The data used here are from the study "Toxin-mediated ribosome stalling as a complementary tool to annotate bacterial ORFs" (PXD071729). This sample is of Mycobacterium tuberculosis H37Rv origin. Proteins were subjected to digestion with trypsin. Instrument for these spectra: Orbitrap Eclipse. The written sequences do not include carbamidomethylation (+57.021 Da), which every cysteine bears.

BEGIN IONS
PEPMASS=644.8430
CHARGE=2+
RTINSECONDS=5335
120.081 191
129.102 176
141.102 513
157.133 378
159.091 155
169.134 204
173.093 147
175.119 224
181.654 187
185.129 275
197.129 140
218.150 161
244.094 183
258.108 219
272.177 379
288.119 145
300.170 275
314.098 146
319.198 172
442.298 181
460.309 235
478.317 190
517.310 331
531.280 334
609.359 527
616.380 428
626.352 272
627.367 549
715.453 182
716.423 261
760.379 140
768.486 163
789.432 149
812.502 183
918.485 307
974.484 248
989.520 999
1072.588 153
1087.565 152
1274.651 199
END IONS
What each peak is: 129.102 = y1-H2O; 159.091 = imm(W); 272.177 = a2; 300.170 = b2; 789.432 = y7; 918.485 = y8; 989.520 = y9
Plausible peptides: {"LWAEDSDLLVK": "90%"}
Modifications: none
Share of listed intensity explained: 23%
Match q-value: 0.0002
Species: Mycobacterium tuberculosis
Order not fixed by the main ion series: L1-W2, D5-K11